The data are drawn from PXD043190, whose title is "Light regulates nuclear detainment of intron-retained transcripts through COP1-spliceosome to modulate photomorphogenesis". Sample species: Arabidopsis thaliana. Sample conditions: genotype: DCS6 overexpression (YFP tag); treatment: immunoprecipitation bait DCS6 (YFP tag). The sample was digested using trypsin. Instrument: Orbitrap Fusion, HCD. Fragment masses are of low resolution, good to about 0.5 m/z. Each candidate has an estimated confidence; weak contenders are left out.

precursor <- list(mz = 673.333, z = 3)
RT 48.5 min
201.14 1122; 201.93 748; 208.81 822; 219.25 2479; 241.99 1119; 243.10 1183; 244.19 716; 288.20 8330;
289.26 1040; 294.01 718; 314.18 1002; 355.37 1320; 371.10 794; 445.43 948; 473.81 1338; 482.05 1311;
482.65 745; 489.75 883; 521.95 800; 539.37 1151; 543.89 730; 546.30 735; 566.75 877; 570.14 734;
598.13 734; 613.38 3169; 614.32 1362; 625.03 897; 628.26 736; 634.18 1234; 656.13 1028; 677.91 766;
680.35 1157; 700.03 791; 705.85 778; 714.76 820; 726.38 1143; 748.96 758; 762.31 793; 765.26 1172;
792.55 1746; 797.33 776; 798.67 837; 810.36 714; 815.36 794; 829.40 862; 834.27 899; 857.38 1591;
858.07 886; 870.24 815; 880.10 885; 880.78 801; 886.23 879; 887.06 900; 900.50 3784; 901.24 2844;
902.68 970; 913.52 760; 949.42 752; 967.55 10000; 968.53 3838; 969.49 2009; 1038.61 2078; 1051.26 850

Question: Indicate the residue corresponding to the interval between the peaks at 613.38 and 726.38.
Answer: The peaks are 113.00 apart, matching leucine or isoleucine (L/I) with residue mass 113.08.

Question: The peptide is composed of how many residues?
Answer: Length: 19 residues.

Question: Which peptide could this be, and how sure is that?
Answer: AM[+15.9949]SESSENKAPSGLPIDLR, confident, 99%

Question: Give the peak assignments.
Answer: 201.14 b2-H2O, 288.20 y2, 613.38 y5, 614.32 y5 13C, 705.85 y13 2+, 726.38 y6, 748.96 y14 2+, 792.55 y15 2+, 834.27 b8-H2O, 900.50 y17 2+, 913.52 b18-H2O 2+, 967.55 y9, 968.53 y9 13C, 1038.61 y10

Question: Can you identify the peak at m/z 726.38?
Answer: m/z 726.38: y6, the last 6 residues (LPIDLR), charge 1+.

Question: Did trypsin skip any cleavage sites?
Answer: The chain stayed uncut after K9, which makes 1.

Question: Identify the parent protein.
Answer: Enoyl-[acyl-carrier-protein] reductase [NADH], chloroplastic (MOD1, Q9SLA8), residues 75 to 93; it is shared, with other genes numbering 1.